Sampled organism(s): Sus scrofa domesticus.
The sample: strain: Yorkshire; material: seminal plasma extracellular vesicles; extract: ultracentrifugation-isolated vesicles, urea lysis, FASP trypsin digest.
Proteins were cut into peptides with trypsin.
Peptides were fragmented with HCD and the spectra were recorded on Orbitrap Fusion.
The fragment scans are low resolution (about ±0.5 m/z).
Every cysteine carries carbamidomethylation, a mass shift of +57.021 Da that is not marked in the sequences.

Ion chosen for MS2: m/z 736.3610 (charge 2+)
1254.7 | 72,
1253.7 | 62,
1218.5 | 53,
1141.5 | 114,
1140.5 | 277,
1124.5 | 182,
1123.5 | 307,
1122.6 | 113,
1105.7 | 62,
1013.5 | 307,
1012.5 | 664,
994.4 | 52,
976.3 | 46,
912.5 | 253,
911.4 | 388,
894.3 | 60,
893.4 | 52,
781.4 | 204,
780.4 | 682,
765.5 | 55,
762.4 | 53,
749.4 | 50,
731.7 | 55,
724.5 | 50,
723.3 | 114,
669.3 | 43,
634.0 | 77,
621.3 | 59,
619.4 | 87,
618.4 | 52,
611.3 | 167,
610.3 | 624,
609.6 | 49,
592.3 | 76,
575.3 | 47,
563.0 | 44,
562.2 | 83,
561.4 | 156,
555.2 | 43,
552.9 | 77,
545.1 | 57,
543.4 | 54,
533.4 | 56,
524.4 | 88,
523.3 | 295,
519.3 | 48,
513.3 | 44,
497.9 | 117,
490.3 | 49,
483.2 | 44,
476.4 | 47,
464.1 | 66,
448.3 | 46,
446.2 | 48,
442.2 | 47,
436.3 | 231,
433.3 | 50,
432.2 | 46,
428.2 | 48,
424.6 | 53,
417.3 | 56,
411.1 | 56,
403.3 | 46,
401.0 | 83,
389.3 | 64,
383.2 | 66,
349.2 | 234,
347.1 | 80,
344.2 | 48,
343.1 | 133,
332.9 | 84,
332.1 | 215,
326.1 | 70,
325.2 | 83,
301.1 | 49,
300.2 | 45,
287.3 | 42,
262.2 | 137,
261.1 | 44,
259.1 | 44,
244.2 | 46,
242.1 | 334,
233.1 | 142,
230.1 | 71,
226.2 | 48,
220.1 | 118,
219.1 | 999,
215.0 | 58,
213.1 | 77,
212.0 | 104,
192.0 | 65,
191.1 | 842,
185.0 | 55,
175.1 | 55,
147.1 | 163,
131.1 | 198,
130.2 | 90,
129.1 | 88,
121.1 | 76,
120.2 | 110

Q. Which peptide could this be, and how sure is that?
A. AFIQTMGISSSSDK, probability 0.99

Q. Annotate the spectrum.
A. 120.2 [Imm-F]; 129.1 [y1-H2O]; 130.2 [y1-NH3]; 147.1 [y1]; 191.1 [a2]; 219.1 [b2]; 244.2 [y2-H2O]; 262.2 [y2]; 332.1 [b3 or y3-NH3]; 349.2 [y3]; 432.2 [a4]; 436.3 [y4]; 442.2 [b4-H2O]; 497.9 [y10-H2O²⁺]; 523.3 [y5]; 524.4 [y5 M+1]; 533.4 [a5]; 543.4 [b5-H2O]; 561.4 [b5]; 592.3 [y6-H2O]; 610.3 [y6]; 611.3 [y6 M+1]; 723.3 [y7]; 724.5 [y7 M+1]; 749.4 [b7]; 762.4 [y8-H2O]; 780.4 [y8]; 781.4 [y8 M+1]; 893.4 [y9-H2O]; 911.4 [y9]; 912.5 [y9 M+1]; 994.4 [y10-H2O]; 1012.5 [y10]; 1013.5 [y10 M+1]; 1123.5 [b11]; 1124.5 [b11 M+1]; 1140.5 [y11]; 1141.5 [y11 M+1]; 1253.7 [y12]

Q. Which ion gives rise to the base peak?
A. Ion: b2. m/z: 219.1. Corresponds to the first 2 residues (AF), charge 1+.

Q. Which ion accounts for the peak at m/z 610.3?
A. At m/z 610.3 the ion is y6, which denotes the last 6 residues (SSSSDK), charge 1+.

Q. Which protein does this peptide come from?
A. SSD domain-containing protein (A0A8D0Z467), residues 722 to 735 (not unique: other genes encoding it, 9).

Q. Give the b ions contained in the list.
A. b2, b5, b7 and b11.